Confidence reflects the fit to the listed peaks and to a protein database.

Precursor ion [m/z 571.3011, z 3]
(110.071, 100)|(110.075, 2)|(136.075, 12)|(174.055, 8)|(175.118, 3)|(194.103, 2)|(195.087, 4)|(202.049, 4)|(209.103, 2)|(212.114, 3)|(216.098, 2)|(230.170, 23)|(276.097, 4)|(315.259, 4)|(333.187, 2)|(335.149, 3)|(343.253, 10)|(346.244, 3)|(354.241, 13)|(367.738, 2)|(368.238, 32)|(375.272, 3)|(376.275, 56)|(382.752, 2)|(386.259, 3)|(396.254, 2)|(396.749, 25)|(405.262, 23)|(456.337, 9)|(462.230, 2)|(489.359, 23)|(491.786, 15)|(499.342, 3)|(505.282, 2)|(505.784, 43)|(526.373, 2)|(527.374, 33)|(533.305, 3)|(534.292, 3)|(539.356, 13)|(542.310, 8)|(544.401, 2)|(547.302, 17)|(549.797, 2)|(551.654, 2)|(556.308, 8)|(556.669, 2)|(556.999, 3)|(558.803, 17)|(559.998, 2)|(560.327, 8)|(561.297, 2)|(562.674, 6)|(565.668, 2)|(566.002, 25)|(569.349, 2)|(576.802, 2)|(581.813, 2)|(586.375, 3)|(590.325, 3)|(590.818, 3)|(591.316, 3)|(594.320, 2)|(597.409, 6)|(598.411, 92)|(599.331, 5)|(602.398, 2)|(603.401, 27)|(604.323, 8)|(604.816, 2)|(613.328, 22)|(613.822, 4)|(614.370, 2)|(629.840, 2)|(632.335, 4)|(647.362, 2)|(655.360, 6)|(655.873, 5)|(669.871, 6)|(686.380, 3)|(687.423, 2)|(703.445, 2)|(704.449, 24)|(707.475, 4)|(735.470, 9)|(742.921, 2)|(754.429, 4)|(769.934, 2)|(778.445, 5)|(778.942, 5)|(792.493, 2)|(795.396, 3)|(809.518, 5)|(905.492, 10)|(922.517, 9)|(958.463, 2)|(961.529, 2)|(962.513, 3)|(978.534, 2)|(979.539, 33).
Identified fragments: [(230.17, "whole tag"), (136.08, "immonium Y"), (655.36, "b5"), (754.43, "b6"), (632.34, "y6"), (795.40, "y7"), (175.12, "y1"), (561.30, "y5"), (958.46, "y8"), (462.23, "y4"), (333.19, "y3")]
Top hit: (tmt)-APAGEVYYAVESAR
Assignment confidence: fairly high, 90%
Runners-up: none in contention
PTMs: a TMT 6/10/11-plex tag on the N-terminus | Theoretical neutral mass: 1710.8780 Da | Matched intensity: 6% | Cleavages seen: 8 of 13 | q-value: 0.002 | Organism: Oceanidesulfovibrio marinus | Residues whose order the peaks leave open: A1-E5, S12-A13

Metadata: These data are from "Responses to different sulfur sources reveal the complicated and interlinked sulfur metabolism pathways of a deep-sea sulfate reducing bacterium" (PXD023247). The analysed material came from Oceanidesulfovibrio marinus. Sample details: run type: fraction series; strain: CS1; material: cells. Protein digestion was performed with trypsin. Acquisition details: instrument Q Exactive Plus, fragmentation HCD.